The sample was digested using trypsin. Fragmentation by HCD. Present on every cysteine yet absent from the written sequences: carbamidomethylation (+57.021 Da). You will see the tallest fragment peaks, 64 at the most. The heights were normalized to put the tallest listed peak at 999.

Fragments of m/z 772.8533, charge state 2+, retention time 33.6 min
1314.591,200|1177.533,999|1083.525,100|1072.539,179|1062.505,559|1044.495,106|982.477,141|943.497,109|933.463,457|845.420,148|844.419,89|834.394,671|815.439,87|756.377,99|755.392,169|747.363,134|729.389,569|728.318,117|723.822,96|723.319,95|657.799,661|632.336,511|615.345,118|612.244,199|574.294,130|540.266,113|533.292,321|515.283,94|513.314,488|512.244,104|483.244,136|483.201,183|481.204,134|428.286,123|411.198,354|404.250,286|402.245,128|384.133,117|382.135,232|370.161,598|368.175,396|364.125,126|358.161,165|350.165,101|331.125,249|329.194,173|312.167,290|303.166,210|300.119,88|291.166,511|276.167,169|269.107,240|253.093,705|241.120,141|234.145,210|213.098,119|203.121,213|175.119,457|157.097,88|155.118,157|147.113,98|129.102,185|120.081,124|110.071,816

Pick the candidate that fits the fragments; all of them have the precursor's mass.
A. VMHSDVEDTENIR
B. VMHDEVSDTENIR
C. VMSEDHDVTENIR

Select B (VMHDEVSDTENIR). The b and y ions that match come to 9 for A, 14 for B and 6 for C.

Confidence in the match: high
Assigned peaks: 110.071 H immonium, 175.119 y1, 203.121 a2, 253.093 internal-HD, 269.107 internal-MH, 350.165 b3-18, 364.125 internal-HDE-18, 368.175 b3, 382.135 internal-HDE, 384.133 internal-MHD, 402.245 y3, 481.204 internal-HDEV, 483.201 b4, 612.244 b5, 632.336 y5, 657.799 y11^2+, 723.319 y12^2+, 723.822 y12^2+ isotope, 747.363 y6, 834.394 y7, 933.463 y8, 1044.495 y9-18, 1062.505 y9, 1177.533 y10, 1314.591 y11